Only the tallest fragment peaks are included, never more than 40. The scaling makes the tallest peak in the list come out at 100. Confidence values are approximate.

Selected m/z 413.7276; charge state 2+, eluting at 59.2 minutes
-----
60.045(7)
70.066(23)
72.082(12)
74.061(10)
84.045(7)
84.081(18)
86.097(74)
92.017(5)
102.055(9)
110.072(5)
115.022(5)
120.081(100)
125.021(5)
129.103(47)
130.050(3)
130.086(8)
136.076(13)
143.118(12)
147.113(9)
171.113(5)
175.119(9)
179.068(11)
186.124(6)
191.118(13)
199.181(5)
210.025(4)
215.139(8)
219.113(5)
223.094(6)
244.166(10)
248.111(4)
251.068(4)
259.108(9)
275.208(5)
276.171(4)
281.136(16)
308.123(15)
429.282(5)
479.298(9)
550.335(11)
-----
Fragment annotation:
147.113,y1
275.208,y2
479.298,y4
550.335,y5
130.050,b1
129.103,y1-H2O
130.086,y1-NH3
259.108,b2-H2O
102.055,a1
60.045,immonium S
84.081,immonium K-NH3
120.081,immonium F
Proposed sequence: (ac)-SFAGFKK (confidence 0.99)
PTMs: acetylation on the N-terminus; Elemental formula: C40H59N9O10; Share of listed intensity explained: 44%; Cleavages seen: 5 of 6; Observed mass: 825.441 Da; Order not fixed by the main ion series: G4-F5

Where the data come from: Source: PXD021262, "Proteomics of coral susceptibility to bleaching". Conditions of this sample: organism: Montipora capitata; material: coral tissue and skeletal matrix. The proteins were cleaved with trypsin. MS/MS on Q Exactive, fragmentation by HCD.